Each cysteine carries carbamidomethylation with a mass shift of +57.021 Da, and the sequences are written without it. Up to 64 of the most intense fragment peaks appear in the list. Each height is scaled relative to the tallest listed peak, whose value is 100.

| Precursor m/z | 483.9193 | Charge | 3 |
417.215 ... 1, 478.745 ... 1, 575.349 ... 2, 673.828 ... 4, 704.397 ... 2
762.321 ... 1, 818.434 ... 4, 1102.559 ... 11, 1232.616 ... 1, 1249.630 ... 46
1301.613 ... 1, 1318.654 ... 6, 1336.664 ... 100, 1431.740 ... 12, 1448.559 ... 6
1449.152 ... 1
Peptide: ISFFHNEK[hydroxyisobutyryl]SVR
Confidence in the match: 85%
Runners-up: n/a
Error: -3.5 ppm | Matched intensity: 86% | Bonds covered: 6 of 10 | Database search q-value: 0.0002 | Neutral mass: 1448.736 Da | Order taken from the database: F4-H5, K8-R11
Assignments: 1336.664 (y10), 1249.630 (y9), 1102.559 (y8), 1318.654 (y10-18), 818.434 (y6), 704.397 (y5), 575.349 (y4), 417.215 (y9^3)

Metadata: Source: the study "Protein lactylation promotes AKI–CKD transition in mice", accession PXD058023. The sample analysed here came from Mus musculus. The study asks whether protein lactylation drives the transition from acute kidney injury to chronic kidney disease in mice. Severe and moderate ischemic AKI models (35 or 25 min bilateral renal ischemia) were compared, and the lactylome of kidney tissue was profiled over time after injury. Experimental condition: material: kidney. The sample was digested using trypsin. The mass spectrometer was timsTOF Pro. These are deconvoluted peaks, so an ion of higher charge, the precursor included, can appear at its 1+ m/z.